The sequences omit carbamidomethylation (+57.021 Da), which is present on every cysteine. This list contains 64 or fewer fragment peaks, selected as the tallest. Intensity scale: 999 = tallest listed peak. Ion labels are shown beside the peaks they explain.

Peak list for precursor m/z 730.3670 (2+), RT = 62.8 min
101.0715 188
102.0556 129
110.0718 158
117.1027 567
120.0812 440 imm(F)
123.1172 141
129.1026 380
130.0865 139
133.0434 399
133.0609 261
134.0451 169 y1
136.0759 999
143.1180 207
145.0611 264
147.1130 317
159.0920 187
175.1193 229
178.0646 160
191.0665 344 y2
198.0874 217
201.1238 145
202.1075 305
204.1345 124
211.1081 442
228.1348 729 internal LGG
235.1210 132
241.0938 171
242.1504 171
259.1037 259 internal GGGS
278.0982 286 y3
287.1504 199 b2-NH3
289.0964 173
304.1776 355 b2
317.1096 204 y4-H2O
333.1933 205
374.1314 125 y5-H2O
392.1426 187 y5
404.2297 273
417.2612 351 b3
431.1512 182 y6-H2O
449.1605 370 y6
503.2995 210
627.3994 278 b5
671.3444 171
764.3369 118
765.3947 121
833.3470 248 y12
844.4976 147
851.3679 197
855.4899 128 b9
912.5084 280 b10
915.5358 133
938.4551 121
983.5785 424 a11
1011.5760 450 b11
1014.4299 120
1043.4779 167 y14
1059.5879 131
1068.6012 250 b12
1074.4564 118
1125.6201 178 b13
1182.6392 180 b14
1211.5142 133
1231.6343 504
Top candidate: FRIPLGGGGGVGGGSGD
Assignment confidence: confident
Close rivals: n/a
Molecular formula: C62H98N20O21
Theoretical neutral mass: 1458.7215 Da
Mass error: -1.4 ppm
Matched intensity: 42%
Cleavages seen: 11 of 16
From protein: Small heat shock protein heat shock protein 20 (HSP20, D7FUU6)
Location: 173-189
Residues the ladder does not order: F1-R2, P4-L5

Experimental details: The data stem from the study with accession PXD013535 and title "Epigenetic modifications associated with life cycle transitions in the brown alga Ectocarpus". The sample was taken from Ectocarpus siliculosus. The sample was digested using trypsin. Fragmentation was carried out by HCD, with Q Exactive HF-X as the instrument.